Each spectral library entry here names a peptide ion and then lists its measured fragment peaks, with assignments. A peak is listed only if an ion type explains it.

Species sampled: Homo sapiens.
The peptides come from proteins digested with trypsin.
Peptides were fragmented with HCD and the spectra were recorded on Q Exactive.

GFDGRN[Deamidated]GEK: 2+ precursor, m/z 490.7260
1. 84.045|26 imm E-H2O
2. 84.081|261 imm K-NH3
3. 101.108|30 imm K
4. 102.055|47 imm E
5. 120.081|696 imm F
6. 129.102|259 y1-H2O
7. 130.086|224 y1-NH3
8. 147.113|241 y1
9. 177.102|999 a2
10. 205.098|69 b2
11. 258.144|16 y2-H2O
12. 329.157|95 internal-DGR
13. 331.166|185 y6++
14. 333.176|140 y3
15. 380.167|30 y7-NH3++
16. 388.679|137 y7++
17. 444.182|124 internal-DGRN[Deamidated]
18. 448.206|16 y4
19. 462.215|93 y8++
20. 533.237|43 b5
21. 648.264|139 b6
22. 661.327|81 y6
23. 705.289|15 b7
24. 758.342|57 y7-H2O
25. 759.327|67 y7-NH3
26. 776.351|298 y7
27. 834.331|33 b8
Confidence in the match: confident

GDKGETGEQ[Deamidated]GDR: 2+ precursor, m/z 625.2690
1. 112.087|93 imm R-NH3
2. 175.119|546 y1
3. 283.140|75 b3-H2O
4. 340.162|77 b4-H2O
5. 347.167|232 y3
6. 358.175|72 b4
7. 476.210|143 y4
8. 487.214|90 b5
9. 530.734|68 y10-NH3++
10. 539.246|355 y10++
11. 662.277|461 y6
12. 763.324|492 y7
13. 892.359|229 y8
14. 931.373|139 y9-H2O
15. 949.389|999 y9
Confidence in the match: confident

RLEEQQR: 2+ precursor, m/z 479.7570
1. 84.045|166 imm E-H2O
2. 101.071|115 imm Q
3. 112.087|291 imm R-NH3
4. 157.108|103 y1-H2O
5. 158.092|167 y1-NH3
6. 175.119|540 y1
7. 253.164|30 b2-NH3
8. 270.191|104 b2
9. 286.149|40 y2-NH3
10. 303.174|38 y2
11. 382.209|32 b3-NH3
12. 384.188|33 b6-NH3++
13. 399.235|175 b3
14. 431.236|107 y3
15. 471.244|999 precursor-NH3++
16. 500.281|33 a4
17. 511.250|34 b4-NH3
18. 528.278|174 b4
19. 560.275|91 y4
20. 639.313|41 b5-NH3
21. 656.334|148 b5
22. 689.318|114 y5
23. 785.381|47 y6-NH3
24. 802.406|224 y6
Confidence in the match: probable

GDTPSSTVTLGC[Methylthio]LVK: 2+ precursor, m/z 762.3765
1. 129.102|411 y1-H2O
2. 130.086|162 y1-NH3
3. 145.060|136 a2
4. 147.113|716 y1
5. 173.056|428 b2
6. 246.181|343 y2
7. 254.113|359 internal-PSS-H2O
8. 272.124|347 internal-PSS
9. 274.103|164 b3
10. 320.111|118 internal-LGC[Methylthio]
11. 565.283|643 y5
12. 625.830|139 y12++
13. 678.365|403 y6
14. 779.416|999 y7
15. 878.483|571 y8
16. 1066.558|554 y10
17. 1153.594|621 y11
Confidence in the match: confident